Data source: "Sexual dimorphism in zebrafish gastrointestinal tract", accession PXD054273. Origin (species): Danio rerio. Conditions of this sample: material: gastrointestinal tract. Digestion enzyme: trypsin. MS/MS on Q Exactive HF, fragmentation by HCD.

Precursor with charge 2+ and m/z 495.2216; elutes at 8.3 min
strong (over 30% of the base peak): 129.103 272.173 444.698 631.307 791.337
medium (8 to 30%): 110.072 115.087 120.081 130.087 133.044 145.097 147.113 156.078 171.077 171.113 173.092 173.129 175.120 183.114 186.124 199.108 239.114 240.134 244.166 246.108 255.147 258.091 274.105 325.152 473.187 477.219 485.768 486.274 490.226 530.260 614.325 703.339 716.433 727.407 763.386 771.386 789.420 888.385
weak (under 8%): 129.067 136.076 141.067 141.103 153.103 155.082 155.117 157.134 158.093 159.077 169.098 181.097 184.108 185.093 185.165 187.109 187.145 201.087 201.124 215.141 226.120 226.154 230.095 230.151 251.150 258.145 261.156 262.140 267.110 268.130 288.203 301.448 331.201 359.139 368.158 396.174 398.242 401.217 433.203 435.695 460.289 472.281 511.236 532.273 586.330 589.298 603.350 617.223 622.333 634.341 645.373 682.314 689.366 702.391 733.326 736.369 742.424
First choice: TPC(cam)TEEPR, near certain, 99%
PTMs: carbamidomethylation on C3
Chemical formula: C39H64N12O16S
Calculated mass: 988.4284 Da
Cleavages seen: 7 of 7
Source protein: Palmitoyltransferase ZDHHC6 (zdhhc6, E7F6D7)
Location: 341-348
Peak annotations:
C(cam) immonium: 133.044
y1-NH3: 158.093
a2: 171.113
y1: 175.120
b2-H2O: 181.097
b2: 199.108
y2-NH3: 255.147
y2: 272.173
b3: 359.139
y6++: 396.174
y3: 401.217
y7-H2O++: 435.695
y7++: 444.698
y4: 530.260
int. PC(cam)TEE: 617.223
y5: 631.307
y6: 791.337
y7: 888.385